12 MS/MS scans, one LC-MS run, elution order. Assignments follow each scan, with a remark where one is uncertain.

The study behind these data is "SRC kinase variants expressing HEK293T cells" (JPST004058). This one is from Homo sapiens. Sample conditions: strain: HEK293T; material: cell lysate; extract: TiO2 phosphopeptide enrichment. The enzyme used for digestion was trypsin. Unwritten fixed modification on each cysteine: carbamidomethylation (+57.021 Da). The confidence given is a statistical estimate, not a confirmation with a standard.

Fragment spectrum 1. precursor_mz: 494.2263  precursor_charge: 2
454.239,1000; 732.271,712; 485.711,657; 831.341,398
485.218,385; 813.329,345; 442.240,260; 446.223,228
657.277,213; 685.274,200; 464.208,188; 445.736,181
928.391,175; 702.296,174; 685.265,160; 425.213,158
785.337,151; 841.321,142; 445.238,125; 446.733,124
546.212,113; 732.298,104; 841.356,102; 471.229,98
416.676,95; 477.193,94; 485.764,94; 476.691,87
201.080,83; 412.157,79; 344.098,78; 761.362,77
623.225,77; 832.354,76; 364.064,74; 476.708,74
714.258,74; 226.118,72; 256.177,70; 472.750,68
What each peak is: {"546.212": "y3", "732.271": "y5", "831.341": "y6", "256.177": "b2", "442.240": "b4", "685.274": "b5", "813.329": "b6", "714.258": "y5-H2O", "425.213": "b4-NH3", "657.277": "a5", "785.337": "a6", "445.238": "parent-H3PO4++", "485.218": "parent-H2O++", "485.711": "parent-NH3++"}
Sequence: RVGEY(+79.97)QR
Match confidence: secure
Other candidates: none
Molecular formula: C38H63N14O15P
Precursor error: +4.6 ppm

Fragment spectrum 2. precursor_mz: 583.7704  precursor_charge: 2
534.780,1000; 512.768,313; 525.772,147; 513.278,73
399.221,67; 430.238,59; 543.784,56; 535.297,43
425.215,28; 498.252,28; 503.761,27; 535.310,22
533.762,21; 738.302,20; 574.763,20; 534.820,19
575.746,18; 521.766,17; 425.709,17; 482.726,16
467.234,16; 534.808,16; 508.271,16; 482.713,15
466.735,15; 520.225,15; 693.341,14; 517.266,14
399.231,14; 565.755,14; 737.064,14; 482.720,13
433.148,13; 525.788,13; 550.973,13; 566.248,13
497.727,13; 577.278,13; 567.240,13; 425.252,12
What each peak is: {"430.238": "y4", "399.221": "y8++", "482.720": "y9++", "534.780": "parent-H3PO4++", "574.763": "parent-H2O++"}
Sequence: TTS(+79.97)PGGRPSAR
Match confidence: probable
Other candidates: none
Molecular formula: C43H76N17O19P
Precursor error: +1.8 ppm

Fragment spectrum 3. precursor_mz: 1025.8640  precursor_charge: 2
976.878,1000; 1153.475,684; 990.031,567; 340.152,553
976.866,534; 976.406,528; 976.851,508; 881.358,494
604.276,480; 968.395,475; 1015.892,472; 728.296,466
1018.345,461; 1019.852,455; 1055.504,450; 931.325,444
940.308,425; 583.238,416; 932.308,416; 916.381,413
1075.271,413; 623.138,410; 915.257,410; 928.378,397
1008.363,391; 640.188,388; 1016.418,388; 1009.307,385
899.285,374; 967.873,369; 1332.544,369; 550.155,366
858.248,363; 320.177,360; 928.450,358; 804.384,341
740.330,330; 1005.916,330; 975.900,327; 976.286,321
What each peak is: {"928.378": "y7", "1153.475": "y9", "1055.504": "y9-H3PO4", "623.138": "b5-NH3", "976.878": "parent-H3PO4++"}
Sequence: QNS(+79.97)DDEEQPQLS(+79.97)DEEK
Match confidence: uncertain
Other candidates: none

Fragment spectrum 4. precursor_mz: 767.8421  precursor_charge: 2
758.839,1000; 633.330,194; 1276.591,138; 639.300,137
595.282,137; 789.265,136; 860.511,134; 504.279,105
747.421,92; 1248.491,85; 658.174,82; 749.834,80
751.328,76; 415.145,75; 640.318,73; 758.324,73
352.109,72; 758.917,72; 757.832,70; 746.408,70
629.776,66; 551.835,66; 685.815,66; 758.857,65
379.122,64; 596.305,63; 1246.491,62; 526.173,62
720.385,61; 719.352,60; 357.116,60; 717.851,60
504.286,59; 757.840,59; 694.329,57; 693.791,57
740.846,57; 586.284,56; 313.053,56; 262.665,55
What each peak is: {"504.286": "y4", "633.330": "y5", "746.408": "y6", "595.282": "y9++", "1276.591": "y10", "789.265": "b6", "586.284": "y9-H2O++", "415.145": "b4-H2O", "658.174": "b5-H2O", "758.839": "parent-H2O++", "357.116": "internal Y(+79.97)I"}
Sequence: EESSY(+79.97)ILESNRK
Match confidence: probable
Other candidates: none
Molecular formula: C61H100N17O27P
Precursor error: -1.0 ppm

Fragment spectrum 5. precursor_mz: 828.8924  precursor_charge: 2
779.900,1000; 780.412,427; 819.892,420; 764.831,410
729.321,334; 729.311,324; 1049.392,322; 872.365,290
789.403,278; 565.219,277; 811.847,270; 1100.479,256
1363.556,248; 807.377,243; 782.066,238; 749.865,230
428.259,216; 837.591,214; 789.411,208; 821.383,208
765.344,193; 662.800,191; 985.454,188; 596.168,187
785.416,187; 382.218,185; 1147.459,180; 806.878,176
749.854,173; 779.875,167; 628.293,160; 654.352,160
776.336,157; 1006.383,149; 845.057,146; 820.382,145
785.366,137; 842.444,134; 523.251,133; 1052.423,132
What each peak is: {"872.365": "y6", "985.454": "y7", "1100.479": "y8", "749.854": "y11++", "428.259": "b4", "785.416": "b7", "382.218": "y3-H2O", "779.900": "parent-H3PO4++", "819.892": "parent-H2O++", "820.382": "parent-NH3++"}
Sequence: TGIREDITY(+79.97)QQPR
Match confidence: probable
Other candidates: none
Molecular formula: C67H110N21O26P
Precursor error: +2.0 ppm

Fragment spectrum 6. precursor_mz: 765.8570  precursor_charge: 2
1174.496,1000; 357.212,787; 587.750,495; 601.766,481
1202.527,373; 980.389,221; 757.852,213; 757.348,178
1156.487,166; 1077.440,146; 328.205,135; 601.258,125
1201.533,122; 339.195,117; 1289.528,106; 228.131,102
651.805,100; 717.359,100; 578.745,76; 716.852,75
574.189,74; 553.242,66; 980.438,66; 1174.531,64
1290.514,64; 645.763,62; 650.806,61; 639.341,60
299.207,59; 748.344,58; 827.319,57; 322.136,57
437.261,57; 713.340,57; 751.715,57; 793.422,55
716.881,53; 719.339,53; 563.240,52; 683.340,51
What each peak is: {"980.389": "y8", "1077.440": "y9", "1174.496": "y10", "587.750": "y10++", "1289.528": "y11", "357.212": "b3", "793.422": "b8", "574.189": "y4-NH3", "1156.487": "y10-H2O", "578.745": "y10-H2O++", "757.348": "parent-NH3++", "757.852": "parent-NH3++ isotope"}
Sequence: KLDPPGGQFY(+79.97)NSK
Match confidence: probable
Other candidates: none
Molecular formula: C66H100N17O23P
Precursor error: +5.1 ppm

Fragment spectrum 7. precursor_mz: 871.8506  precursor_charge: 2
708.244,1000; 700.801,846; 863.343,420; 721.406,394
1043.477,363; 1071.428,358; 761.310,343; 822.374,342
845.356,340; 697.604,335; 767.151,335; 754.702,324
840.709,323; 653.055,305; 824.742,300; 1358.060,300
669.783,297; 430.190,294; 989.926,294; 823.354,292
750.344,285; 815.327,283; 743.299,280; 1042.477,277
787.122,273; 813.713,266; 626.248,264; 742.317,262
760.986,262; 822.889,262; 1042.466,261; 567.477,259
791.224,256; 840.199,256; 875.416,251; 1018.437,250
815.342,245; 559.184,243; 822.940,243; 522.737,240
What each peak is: {"1042.477": "y7", "700.801": "y10++", "750.344": "y11++", "863.343": "parent-NH3++"}
Sequence: Y(+79.97)VDENPLY(+79.97)EERR
Match confidence: probable
Other candidates: none
Molecular formula: C69H105N19O30P2
Precursor error: +6.7 ppm

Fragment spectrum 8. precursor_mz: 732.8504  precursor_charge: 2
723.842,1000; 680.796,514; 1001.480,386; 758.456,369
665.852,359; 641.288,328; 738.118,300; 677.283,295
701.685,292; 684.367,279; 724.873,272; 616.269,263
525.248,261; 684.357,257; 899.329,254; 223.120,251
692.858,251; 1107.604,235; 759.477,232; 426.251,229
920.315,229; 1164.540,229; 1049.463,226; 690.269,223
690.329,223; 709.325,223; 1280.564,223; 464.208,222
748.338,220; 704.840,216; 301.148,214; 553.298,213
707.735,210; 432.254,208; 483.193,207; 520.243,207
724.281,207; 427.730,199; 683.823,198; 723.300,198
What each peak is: {"758.456": "y7", "1001.480": "y8", "1164.540": "y9", "301.148": "b3", "464.208": "b4", "723.842": "parent-H2O++"}
Sequence: GKDYY(+79.97)QTLGLAR
Match confidence: probable
Other candidates: none
Molecular formula: C62H98N17O22P
Precursor error: +3.6 ppm

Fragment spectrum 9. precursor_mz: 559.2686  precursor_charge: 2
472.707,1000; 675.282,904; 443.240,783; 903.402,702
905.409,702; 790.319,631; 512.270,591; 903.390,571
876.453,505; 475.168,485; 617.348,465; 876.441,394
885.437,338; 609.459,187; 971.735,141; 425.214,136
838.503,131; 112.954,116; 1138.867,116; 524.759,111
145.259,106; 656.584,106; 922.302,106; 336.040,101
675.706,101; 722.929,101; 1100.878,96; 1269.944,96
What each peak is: {"475.168": "y3", "675.282": "y5", "790.319": "y6", "903.402": "y7"}
Sequence: TLLDISGY(+79.97)R
Match confidence: secure
Other candidates: none
Molecular formula: C46H77N12O18P
Precursor error: +0.9 ppm

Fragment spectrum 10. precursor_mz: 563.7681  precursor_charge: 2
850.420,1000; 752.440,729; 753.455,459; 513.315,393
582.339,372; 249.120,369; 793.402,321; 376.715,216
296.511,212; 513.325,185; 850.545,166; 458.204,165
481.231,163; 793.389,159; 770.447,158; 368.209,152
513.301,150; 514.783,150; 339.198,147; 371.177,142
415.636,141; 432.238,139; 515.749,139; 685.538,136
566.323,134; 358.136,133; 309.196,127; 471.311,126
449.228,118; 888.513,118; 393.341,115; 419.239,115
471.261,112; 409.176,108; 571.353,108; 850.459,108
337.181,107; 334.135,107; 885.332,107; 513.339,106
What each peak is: {"513.315": "y4", "793.402": "y6", "850.420": "y7", "334.135": "b3", "582.339": "y5-H3PO4", "752.440": "y7-H3PO4", "481.231": "y8-H2O++", "249.120": "a2", "514.783": "parent-H3PO4++"}
Sequence: FEGLS(+79.97)PLQR
Match confidence: secure
Other candidates: none
Molecular formula: C47H76N13O17P
Precursor error: -0.3 ppm

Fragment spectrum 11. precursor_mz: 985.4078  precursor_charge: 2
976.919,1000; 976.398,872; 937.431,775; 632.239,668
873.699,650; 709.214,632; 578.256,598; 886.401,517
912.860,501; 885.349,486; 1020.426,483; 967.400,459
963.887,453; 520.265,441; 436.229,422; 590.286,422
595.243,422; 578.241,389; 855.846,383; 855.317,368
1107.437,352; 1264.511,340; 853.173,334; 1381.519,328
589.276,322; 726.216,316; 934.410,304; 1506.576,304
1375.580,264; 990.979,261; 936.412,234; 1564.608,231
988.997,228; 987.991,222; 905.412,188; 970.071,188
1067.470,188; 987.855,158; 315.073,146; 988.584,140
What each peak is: {"589.276": "y4", "1375.580": "y10", "1506.576": "y11", "855.846": "y13++", "595.243": "b6", "1381.519": "b12", "886.401": "y7-H2O", "936.412": "parent-H3PO4++", "976.398": "parent-H2O++"}
Sequence: TTGFGMIY(+79.97)DSLDY(+79.97)AKK
Match confidence: uncertain
Other candidates: TTGFGMIYDS(+79.97)LDY(+79.97)AKK - outside chance
These differ only in where the modification sits.

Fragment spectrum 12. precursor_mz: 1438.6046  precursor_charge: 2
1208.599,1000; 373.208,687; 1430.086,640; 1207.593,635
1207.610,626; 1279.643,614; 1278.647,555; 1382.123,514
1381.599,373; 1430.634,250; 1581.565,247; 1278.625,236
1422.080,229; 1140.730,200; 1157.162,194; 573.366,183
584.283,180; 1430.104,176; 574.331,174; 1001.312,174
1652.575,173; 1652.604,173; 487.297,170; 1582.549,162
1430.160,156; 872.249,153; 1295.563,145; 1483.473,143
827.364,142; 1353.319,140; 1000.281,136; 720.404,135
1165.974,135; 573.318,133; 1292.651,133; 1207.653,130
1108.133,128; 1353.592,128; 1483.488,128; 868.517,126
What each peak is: {"373.208": "y3", "573.318": "y5", "720.404": "y6", "1207.593": "y10", "1278.647": "y11", "1581.565": "b13-NH3", "1652.575": "b14-NH3", "1430.086": "parent-NH3++", "1279.643": "y11 isotope"}
Sequence: QITQEEDDS(+79.97)DEEVAPENFFSLPEK
Match confidence: uncertain
Other candidates: QIT(+79.97)QEEDDSDEEVAPENFFSLPEK - outside chance
These differ only in where the modification sits.